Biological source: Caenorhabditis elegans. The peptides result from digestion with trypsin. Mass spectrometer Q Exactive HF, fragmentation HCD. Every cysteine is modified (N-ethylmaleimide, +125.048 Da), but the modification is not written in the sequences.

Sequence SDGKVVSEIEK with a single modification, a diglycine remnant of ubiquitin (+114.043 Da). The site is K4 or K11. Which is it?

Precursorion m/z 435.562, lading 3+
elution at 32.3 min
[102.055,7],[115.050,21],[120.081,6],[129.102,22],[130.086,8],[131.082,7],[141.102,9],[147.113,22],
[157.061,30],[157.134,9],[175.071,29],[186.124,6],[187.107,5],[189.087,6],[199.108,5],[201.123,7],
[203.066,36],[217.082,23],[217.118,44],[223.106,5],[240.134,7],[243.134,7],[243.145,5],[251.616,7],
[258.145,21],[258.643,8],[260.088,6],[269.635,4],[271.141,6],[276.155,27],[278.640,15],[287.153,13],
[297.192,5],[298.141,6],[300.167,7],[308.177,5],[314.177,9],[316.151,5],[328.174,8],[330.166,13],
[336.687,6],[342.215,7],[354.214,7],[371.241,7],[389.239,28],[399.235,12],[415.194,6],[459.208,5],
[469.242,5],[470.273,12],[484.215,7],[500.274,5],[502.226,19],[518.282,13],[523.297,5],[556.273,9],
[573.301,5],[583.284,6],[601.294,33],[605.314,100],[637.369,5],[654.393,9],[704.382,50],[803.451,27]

For b5 at 601.294, y5 at 605.314 and y6 at 704.382, K4 gives a match and placement on K11 gives none. site: K4 | peptide: SDGK[GG]VVSEIEK.

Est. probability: 0.99
Marked peaks:
mz,ion
147.113,y1
276.155,y2
389.239,y3
518.282,y4
605.314,y5
704.382,y6
803.451,y7
523.297,y8++
203.066,b2
260.088,b3
502.226,b4
251.616,b4++
601.294,b5
129.102,y1-H2O
130.086,y1-NH3
258.145,y2-H2O
500.274,y4-H2O
484.215,b4-H2O
583.284,b5-H2O
175.071,a2
573.301,a5
187.107,int VS
189.087,int SE-CO
217.082,int SE
243.134,int EI
298.141,int VSE-H2O
300.167,int GK[GG]
316.151,int VSE
330.166,int SEI
342.215,int K[GG]V
399.235,int GK[GG]V
415.194,int DGK[GG]
459.208,int SEIE
102.055,imm E